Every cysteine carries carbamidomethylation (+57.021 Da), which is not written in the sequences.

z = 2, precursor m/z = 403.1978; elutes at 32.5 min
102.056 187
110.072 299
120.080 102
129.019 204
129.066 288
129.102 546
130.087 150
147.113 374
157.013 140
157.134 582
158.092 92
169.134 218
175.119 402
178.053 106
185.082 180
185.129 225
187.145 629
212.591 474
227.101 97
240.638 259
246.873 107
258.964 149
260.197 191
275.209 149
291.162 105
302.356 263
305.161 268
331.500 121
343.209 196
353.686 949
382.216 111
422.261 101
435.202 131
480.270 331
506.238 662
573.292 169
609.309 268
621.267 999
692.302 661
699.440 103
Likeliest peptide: LADAMER [0.98]
Molecular formula: C32H56N10O12S
Monoisotopic mass: 804.3800 Da
Error: +1.3 ppm
Share of listed intensity explained: 34%
Cleavages seen: 5 of 6
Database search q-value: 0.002
From protein: Ubiquinone biosynthesis protein COQ4, mitochondrial (COQ4, O13525)
Neutral mass: 804.381 Da
Peak assignments:
immonium E	102.056
a2	157.134
y1-NH3	158.092
y1	175.119
b2	185.129
y3	435.202
y4	506.238
y5	621.267
y6	692.302

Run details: Sampled organism(s): Saccharomyces cerevisiae. The sample: material: isolated mitochondria; extract: digitonin-solubilised protein complexes, blue native gel slice; fraction: gel slice 113. Digestion was done with trypsin. Spectrometer: Orbitrap Exploris 480.